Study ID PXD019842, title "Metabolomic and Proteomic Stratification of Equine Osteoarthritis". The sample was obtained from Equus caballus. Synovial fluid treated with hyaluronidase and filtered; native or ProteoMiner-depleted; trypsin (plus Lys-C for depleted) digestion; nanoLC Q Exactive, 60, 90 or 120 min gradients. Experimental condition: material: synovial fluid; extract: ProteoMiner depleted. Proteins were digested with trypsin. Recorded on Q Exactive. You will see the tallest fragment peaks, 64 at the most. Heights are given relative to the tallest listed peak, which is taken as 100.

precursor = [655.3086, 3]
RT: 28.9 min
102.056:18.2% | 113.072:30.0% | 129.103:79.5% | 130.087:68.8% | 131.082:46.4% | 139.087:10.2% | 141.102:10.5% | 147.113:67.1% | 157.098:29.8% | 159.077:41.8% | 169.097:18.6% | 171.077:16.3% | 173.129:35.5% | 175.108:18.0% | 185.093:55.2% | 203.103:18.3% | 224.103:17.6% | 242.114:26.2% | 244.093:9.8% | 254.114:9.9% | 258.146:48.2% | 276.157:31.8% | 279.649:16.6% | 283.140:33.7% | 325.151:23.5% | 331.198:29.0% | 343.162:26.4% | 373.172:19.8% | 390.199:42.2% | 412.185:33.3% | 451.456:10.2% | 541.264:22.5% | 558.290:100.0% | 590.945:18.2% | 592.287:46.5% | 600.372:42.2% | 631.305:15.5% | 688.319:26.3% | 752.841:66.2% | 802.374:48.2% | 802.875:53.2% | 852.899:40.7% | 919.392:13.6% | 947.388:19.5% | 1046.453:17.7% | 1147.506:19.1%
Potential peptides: {"ASTTVEDRVC(cam)ESAPANEK": "firm"}
Modifications: carbamidomethylation on C10
Chemical formula: C78H130N24O33S
Theoretical neutral mass: 1962.8953 Da
Mass error: +4.4 ppm
Share of listed intensity explained: 73%
Bond coverage: 9 of 17
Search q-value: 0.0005
Taxon: Equus caballus
Precursor neutral mass: 1962.904 Da
Order taken from the database: A1-S2, D7-A13, P14-A15
Fragment matches:
y5 558.290
y1-H2O 129.103
y1-NH3 130.087
y1 147.113
y13++ 752.841
int. TT-H2O 185.093
y14++ isotope 802.875
y2-H2O 258.146
y14++ 802.374
a2 131.082
y3 390.199
b2 159.077
y15++ 852.899
int. PAN 283.140
int. PANE 412.185
y2 276.157
b4-H2O 343.162
y12++ 688.319
b3-H2O 242.114
y5-NH3 541.264
y3-NH3 373.172
int. AP 169.097
int. TT 203.103
imm(E) 102.056
int. TT-CO 175.108
y5++ 279.649
int. AP-CO 141.102
int. NE 244.093